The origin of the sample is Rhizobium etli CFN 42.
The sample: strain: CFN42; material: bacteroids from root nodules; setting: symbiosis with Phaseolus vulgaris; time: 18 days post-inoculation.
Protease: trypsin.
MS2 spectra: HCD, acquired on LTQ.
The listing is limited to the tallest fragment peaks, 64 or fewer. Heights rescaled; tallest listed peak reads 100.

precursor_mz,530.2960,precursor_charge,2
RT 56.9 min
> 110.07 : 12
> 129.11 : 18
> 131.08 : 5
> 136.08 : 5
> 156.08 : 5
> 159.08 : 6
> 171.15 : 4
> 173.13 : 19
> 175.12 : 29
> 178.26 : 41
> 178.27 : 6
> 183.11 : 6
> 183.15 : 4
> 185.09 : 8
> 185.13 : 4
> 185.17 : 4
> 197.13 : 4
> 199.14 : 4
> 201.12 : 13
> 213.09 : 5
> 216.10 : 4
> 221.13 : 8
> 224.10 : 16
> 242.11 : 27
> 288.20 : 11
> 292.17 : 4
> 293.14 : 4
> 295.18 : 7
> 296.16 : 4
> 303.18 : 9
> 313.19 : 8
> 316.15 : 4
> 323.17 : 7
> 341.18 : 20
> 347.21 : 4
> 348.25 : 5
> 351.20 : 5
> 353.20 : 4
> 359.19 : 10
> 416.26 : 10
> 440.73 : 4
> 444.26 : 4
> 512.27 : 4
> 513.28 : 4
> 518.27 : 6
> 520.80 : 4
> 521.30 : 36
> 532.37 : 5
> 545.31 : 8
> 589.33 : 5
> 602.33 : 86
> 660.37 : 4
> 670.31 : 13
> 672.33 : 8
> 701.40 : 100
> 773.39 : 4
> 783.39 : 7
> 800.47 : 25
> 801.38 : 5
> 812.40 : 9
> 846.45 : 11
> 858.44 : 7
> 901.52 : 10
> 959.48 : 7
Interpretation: GTTVVGEIQR
Chance of being right: 99%
Formula: C44H78N14O16
Theoretical neutral mass: 1058.5720 Da
Explained intensity: 53%
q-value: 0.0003
From protein: Transport secretion system IV, VirB10 protein (virB10a, Q2K2E3)
Location: 215-224
Organism: Rhizobium etli
Observed mass: 1058.577 Da
Residues the ladder does not order: G1-T2
Marked peaks:
> 110.07 : 12 [unknown]
> 129.11 : 18 [unknown]
> 131.08 : 5 [a2]
> 136.08 : 5 [unknown]
> 156.08 : 5 [unknown]
> 159.08 : 6 [b2]
> 171.15 : 4 [int(VV-CO)]
> 173.13 : 19 [int(TV-CO)]
> 175.12 : 29 [y1]
> 178.26 : 41 [unknown]
> 178.27 : 6 [unknown]
> 183.11 : 6 [int(TV-H2O)]
> 183.15 : 4 [unknown]
> 185.09 : 8 [unknown]
> 185.13 : 4 [unknown]
> 185.17 : 4 [unknown]
> 197.13 : 4 [unknown]
> 199.14 : 4 [int(VV)]
> 201.12 : 13 [int(TV)]
> 213.09 : 5 [unknown]
> 216.10 : 4 [unknown]
> 221.13 : 8 [unknown]
> 224.10 : 16 [unknown]
> 242.11 : 27 [b3-H2O]
> 288.20 : 11 [unknown]
> 292.17 : 4 [unknown]
> 293.14 : 4 [unknown]
> 295.18 : 7 [unknown]
> 296.16 : 4 [unknown]
> 303.18 : 9 [y2]
> 313.19 : 8 [unknown]
> 316.15 : 4 [unknown]
> 323.17 : 7 [unknown]
> 341.18 : 20 [b4-H2O]
> 347.21 : 4 [unknown]
> 348.25 : 5 [unknown]
> 351.20 : 5 [y6++]
> 353.20 : 4 [unknown]
> 359.19 : 10 [b4]
> 416.26 : 10 [y3]
> 440.73 : 4 [unknown]
> 444.26 : 4 [unknown]
> 512.27 : 4 [unknown]
> 513.28 : 4 [unknown]
> 518.27 : 6 [unknown]
> 520.80 : 4 [unknown]
> 521.30 : 36 [unknown]
> 532.37 : 5 [unknown]
> 545.31 : 8 [y4]
> 589.33 : 5 [unknown]
> 602.33 : 86 [y5]
> 660.37 : 4 [unknown]
> 670.31 : 13 [unknown]
> 672.33 : 8 [unknown]
> 701.40 : 100 [y6]
> 773.39 : 4 [unknown]
> 783.39 : 7 [unknown]
> 800.47 : 25 [y7]
> 801.38 : 5 [unknown]
> 812.40 : 9 [unknown]
> 846.45 : 11 [unknown]
> 858.44 : 7 [unknown]
> 901.52 : 10 [y8]
> 959.48 : 7 [unknown]